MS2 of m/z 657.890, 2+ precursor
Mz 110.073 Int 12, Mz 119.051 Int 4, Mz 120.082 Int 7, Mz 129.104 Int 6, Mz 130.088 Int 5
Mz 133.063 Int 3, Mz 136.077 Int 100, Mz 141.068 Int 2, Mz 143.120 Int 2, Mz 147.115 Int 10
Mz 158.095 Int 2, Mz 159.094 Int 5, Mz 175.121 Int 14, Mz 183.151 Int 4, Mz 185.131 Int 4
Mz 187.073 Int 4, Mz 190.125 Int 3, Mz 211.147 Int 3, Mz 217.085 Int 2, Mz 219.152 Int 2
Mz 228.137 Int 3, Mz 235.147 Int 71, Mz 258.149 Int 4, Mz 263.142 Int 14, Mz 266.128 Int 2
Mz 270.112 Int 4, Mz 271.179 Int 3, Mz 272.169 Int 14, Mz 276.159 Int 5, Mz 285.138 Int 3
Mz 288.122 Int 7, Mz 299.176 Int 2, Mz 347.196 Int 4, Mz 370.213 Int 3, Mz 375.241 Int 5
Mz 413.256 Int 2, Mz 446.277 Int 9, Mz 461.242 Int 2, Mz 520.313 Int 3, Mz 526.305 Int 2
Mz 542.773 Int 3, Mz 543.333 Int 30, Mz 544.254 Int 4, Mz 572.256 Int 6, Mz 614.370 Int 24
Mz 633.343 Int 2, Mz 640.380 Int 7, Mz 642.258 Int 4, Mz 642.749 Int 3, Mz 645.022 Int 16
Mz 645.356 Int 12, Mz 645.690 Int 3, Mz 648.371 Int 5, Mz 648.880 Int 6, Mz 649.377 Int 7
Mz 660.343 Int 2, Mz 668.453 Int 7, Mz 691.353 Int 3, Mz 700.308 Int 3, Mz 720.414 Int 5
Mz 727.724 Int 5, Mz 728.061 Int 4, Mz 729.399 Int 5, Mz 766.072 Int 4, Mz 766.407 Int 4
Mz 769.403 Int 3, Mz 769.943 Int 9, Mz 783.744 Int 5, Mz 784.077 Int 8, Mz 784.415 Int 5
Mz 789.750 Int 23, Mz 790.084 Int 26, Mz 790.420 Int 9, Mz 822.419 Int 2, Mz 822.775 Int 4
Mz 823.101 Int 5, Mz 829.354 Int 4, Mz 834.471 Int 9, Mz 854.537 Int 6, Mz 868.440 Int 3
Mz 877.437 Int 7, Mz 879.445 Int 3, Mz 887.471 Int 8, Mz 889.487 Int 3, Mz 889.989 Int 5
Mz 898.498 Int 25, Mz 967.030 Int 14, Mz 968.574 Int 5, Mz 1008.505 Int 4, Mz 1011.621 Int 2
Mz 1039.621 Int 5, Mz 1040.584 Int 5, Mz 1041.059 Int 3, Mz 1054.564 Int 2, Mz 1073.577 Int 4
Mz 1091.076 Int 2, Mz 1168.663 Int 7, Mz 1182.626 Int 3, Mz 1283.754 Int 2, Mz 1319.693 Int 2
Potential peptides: {"RLILTAWNAEK": 0.90}
Molecular formula: C60H99N17O16
Share of listed intensity explained: 12%
Bonds covered: 5 of 10
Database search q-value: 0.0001
Measured neutral mass: 1313.765 Da
Order not fixed by the main ion series: R1-A6
Identified fragments: 129.104 = y1-H2O+, 130.088 = y1-NH3+, 147.115 = y1+, 159.094 = immonium W, 258.149 = y2-H2O+, 276.159 = y2+, 347.196 = y3+, 461.242 = y4+, 520.313 = b9++, 648.880 = p-H2O++, 649.377 = p-NH3++, 668.453 = b6+, 854.537 = b7+, 968.574 = b8+, 1011.621 = a9+, 1039.621 = b9+, 1168.663 = b10+
Looks chimeric with: YVADTFHQEVRPISVGTDAPASIR (4+, m/z 658.10): 175.121 = y1+, 263.142 = b2+, 375.241 = y3+, 446.277 = y4+, 543.333 = y5+, 614.370 = y6+, 729.399 = y7+, 887.471 = y9+, 1073.577 = y11+

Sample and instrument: Conditions of this sample: material: bacterial cells; medium: meat simulation medium; time: exponential growth phase. Proteins were digested with trypsin. The spectra come from Q Exactive HF-X, and fragmentation was by HCD.